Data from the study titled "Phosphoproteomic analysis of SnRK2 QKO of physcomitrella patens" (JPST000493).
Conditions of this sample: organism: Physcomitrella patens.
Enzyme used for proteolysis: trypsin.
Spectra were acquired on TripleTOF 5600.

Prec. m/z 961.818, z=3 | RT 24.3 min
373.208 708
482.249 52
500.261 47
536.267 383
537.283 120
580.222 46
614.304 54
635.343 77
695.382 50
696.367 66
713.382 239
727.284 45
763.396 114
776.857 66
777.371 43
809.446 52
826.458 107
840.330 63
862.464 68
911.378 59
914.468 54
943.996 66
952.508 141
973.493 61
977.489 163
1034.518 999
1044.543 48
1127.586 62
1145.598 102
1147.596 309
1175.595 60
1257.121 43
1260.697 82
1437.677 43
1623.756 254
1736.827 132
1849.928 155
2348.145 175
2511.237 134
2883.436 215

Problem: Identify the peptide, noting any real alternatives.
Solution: VIESANVIM[Oxidation]ATYEDALLGDVQVYPEK
Confidence: 0.99

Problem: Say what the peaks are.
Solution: y3 373.208, y4 536.267, y5 635.343, y6 763.396, y7 862.464, y8 977.489, y9 1034.518, y10 1147.596, y11 1260.697, b6 614.304, b7 713.382, b8 826.458, b9 973.493, b10 1044.543, b11 1145.598, b13 1437.677, b15 1623.756, b16 1736.827, b17 1849.928, b22 2348.145, b23 2511.237, b7-18 695.382, b7-17 696.367, b8-17 809.446, b11-18 1127.586, p 2883.436

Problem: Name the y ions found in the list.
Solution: y3, y4, y5, y6, y7, y8, y9, y10 and y11.

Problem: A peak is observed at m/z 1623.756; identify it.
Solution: The ion b15 accounts for m/z 1623.756: the first 15 residues (VIESANVIMATYEDA), charge 1+.

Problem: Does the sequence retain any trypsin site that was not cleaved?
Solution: Zero.